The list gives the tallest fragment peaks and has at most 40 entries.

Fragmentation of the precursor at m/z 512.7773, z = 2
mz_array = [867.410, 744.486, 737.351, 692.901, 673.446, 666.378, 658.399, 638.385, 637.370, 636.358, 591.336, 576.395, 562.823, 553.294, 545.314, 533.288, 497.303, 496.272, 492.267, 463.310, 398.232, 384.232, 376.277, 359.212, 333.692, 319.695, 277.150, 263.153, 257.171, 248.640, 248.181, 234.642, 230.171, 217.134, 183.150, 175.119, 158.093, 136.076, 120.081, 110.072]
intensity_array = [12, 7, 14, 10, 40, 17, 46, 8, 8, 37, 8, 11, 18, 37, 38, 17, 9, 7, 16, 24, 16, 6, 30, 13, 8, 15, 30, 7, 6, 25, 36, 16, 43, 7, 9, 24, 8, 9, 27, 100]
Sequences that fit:
* (+229.16)-FDMGGLR - fairly high
PTMs: a TMT 6/10/11-plex tag on the N-terminus
Formula: C42[13C]4H74N11[15N]O12S
Precursor error: +2.5 ppm
Matched intensity: 18%
Backbone bonds with an ion: 3 of 6
Protein: TNF receptor-associated factor 6 (Traf6, B5DF45)
Species: Rattus norvegicus
Marked peaks: 120.081 is immonium F | 158.093 is y1-NH3+ | 175.119 is y1+ | 230.171 is intact tag | 492.267 is b2+ | 533.288 is y5+ | 737.351 is b5+

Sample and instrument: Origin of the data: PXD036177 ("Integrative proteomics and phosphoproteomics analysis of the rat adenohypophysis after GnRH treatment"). The sample was taken from Rattus norvegicus. Conditions of this sample: material: adenohypophysis; multiplexed conditions: negative control and GnRH (gonadorelin) treated. The peptides result from digestion with trypsin. The spectra come from Q Exactive HF, and fragmentation was by HCD.